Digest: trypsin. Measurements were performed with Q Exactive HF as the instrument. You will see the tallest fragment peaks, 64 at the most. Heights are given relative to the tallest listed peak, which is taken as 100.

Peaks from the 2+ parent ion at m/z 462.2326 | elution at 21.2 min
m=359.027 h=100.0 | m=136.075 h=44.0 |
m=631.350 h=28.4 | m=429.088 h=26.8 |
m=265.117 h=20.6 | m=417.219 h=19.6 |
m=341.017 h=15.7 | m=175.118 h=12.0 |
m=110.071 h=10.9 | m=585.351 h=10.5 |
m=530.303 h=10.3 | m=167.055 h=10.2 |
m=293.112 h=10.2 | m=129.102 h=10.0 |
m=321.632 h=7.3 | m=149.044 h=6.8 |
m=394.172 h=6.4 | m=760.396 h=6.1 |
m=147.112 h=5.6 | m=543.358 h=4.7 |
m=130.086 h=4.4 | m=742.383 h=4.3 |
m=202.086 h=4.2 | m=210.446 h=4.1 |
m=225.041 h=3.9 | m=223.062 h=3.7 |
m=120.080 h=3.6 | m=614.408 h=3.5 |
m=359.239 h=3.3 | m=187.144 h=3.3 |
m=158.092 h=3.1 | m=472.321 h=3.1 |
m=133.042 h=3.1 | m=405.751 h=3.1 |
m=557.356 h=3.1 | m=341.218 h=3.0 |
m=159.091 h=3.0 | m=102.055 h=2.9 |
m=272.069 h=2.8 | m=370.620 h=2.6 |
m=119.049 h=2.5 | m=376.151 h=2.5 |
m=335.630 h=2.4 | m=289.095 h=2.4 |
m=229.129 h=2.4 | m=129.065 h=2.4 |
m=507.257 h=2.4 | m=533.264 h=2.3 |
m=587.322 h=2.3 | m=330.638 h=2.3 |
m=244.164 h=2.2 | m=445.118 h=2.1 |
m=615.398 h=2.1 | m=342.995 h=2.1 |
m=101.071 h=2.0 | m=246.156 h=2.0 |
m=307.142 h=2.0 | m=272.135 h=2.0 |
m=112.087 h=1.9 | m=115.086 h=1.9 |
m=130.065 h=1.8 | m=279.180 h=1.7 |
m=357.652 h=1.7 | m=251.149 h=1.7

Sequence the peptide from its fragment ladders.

The precursor m/z of 462.2326 at charge 2+ translates to a neutral mass of 922.451 Da.

For the y series, read from the C-terminus and start from water plus a proton (19.018):
y1 175.118: +156.100 = R
y ion 417.219: +242.101 = a gap that could be N + Q
y ion 530.303: +113.084 = L/I
y ion 631.350: +101.047 = T
y ion 760.396: +129.046 = E
Subtracting the last y ion from MH+: 163.06 = Y

Sequence with mass gaps: YETL<242.101>R. Leu and Ile weigh the same, so both are written L.

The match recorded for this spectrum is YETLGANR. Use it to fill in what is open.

242.101 Da is GAN, whose residues add up to 242.102.
Whole peptide: calculated 922.451 Da, measured 922.451.

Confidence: very high, 99%
Annotated peaks:
102.055 Imm-E
112.087 Imm-R-NH3
136.075 Imm-Y
158.092 y(1)-NH3
175.118 y(1)
265.117 a(2)
272.135 y(2)-NH3
293.112 b(2)
376.151 b(3)-H2O
417.219 y(4)
530.303 y(5)
631.350 y(6)
742.383 y(7)-H2O
760.396 y(7)